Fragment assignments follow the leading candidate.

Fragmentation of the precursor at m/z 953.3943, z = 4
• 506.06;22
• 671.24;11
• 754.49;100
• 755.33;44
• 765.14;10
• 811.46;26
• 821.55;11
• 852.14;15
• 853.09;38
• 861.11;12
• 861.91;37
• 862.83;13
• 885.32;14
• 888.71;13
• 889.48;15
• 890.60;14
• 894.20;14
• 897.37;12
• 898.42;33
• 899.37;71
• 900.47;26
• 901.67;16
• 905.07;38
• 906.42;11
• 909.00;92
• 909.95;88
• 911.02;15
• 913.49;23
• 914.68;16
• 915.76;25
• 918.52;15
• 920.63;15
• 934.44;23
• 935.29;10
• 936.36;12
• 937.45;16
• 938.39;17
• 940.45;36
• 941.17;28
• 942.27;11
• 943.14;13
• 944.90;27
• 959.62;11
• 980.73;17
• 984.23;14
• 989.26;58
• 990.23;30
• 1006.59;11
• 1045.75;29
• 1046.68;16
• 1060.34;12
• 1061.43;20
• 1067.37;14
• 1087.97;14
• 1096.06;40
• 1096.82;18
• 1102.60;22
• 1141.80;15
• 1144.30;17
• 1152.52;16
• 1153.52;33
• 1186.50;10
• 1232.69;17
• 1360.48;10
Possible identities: unidentified

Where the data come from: The sample derives from Homo sapiens. The study asks how the liver proteome and phosphoproteome change when chronic hepatitis C is treated with direct-acting antivirals. Paired liver biopsies from 8 patients, taken before and immediately after treatment, were TMT-labelled and analysed for global proteins and phosphopeptides. Sample conditions: material: liver biopsy; clinical group: chronic hepatitis C virus infection; treatment: before and after direct-acting antiviral therapy mixed in TMT plex. These spectra were measured on Orbitrap Fusion. Expect fragment mass errors of up to 0.5 m/z.